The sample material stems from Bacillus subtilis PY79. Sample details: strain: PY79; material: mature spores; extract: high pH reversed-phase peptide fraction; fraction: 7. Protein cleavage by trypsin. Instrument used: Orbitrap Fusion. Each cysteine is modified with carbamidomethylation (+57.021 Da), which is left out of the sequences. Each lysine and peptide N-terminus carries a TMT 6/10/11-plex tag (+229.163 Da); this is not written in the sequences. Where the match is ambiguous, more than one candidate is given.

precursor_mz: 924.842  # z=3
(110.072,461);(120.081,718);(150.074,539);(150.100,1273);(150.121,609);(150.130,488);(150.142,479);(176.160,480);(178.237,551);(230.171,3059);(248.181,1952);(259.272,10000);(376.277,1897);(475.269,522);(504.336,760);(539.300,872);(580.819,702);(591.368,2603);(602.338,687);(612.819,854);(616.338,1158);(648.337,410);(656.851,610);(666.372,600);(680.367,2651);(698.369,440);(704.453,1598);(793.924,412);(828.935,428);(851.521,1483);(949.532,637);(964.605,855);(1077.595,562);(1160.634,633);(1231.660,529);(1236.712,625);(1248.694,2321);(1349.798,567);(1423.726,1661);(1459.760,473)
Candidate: TRVSFEAGM(ox)AQLGGSALFLSQK
P(correct): 0.99
PTMs: oxidation on M9
Formula: C117[13C]8H204N30[15N]2O36S
Theoretical neutral mass: 2771.5046 Da
Explained intensity: 43%
Protein: Ornithine carbamoyltransferase (argF, P18186)
Protein positions: 60-81
Species: Bacillus subtilis
Observed mass: 2771.504 Da
Marked peaks: 230.171 tag ion | 591.368 y3 | 376.277 y1 | 1423.726 b11 | 704.453 y4 | 851.521 y5 | 539.300 b8++ | 964.605 y6 | 612.819 b9++ | 504.336 y2 | 120.081 imm(F) | 949.532 b6 | 1160.634 b9-CH4SO | 1236.712 y10 | 1349.798 y11 | 1077.595 b8 | 1231.660 b10-CH4SO | 475.269 b6++ | 648.337 b10++